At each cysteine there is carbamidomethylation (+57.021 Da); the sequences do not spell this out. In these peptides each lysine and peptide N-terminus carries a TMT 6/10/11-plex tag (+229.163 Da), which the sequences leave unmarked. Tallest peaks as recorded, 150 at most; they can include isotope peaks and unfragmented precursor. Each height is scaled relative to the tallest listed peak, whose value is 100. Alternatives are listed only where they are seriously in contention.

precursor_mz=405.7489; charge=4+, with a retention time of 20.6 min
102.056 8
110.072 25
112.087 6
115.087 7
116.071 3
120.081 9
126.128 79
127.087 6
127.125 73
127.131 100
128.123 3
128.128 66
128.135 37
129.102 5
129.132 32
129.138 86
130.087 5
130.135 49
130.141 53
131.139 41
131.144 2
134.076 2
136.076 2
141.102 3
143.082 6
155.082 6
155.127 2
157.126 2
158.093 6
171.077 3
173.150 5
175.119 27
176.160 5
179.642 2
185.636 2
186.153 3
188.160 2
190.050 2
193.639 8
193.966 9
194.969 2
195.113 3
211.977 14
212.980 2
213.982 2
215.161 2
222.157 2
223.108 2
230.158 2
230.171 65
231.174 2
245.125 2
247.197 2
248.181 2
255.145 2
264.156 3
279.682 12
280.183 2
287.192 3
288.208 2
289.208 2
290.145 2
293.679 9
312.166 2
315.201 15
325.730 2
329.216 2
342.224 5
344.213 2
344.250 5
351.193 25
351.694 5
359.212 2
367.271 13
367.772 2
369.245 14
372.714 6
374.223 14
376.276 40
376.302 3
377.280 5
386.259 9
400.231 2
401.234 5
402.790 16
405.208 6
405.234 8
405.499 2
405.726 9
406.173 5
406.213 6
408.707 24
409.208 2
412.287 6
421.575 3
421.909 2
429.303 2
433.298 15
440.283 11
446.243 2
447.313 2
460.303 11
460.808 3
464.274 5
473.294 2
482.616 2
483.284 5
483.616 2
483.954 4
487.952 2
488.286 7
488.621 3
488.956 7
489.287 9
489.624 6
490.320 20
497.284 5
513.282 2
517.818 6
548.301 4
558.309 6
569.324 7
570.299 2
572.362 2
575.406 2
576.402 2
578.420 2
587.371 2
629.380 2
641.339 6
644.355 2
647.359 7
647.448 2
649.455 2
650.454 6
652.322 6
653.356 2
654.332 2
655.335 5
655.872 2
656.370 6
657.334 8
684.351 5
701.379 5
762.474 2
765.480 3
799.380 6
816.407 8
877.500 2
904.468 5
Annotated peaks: 376.276: y1 +K; 367.271: y2^2 +K; 402.790: y3^2 +A; 460.303: y4^2 +D; 517.818: y5^2 +D; 193.639: b1^2 +R; 293.679: b3^2 +AE; 701.379: b4 +D; 351.193: b4^2; 816.407: b5 +D; 408.707: b5^2; 440.283: b2-17; 569.324: b3-17; 684.351: b4-17; 799.380: b5-17; 102.056: imm E; 112.087: imm R-17; 230.171: tag ion; 126.128: tag reporter; 127.125: tag reporter; 127.131: tag reporter; 128.123: tag reporter; 128.128: tag reporter; 128.135: tag reporter; 129.132: tag reporter; 129.138: tag reporter; 130.135: tag reporter; 130.141: tag reporter; 131.139: tag reporter; 131.144: tag reporter; 231.174: tag ion+i; 351.694: b4^2+i; 367.772: y2^2+i; 377.280: y1+i; 409.208: b5^2+i; 460.808: y4^2+i
Rank 1: RAEDDAKK
Posterior probability: 0.99
Other contenders: none close
Modified residues: only the fixed ones
Chemical formula: C61[13C]12H125N16[15N]3O21
Calculated mass: 1618.9611 Da
Share of listed intensity explained: 63%
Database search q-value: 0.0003
Source protein: Troponin T, slow skeletal muscle (Tnnt1, O88346)
Location: 143-150
Organism: Mus musculus
Observed mass: 1618.966 Da

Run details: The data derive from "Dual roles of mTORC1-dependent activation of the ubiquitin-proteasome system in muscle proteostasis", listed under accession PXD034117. The sample derives from Mus musculus. The digest was prepared with trypsin. The instrument in this experiment was Q Exactive HF.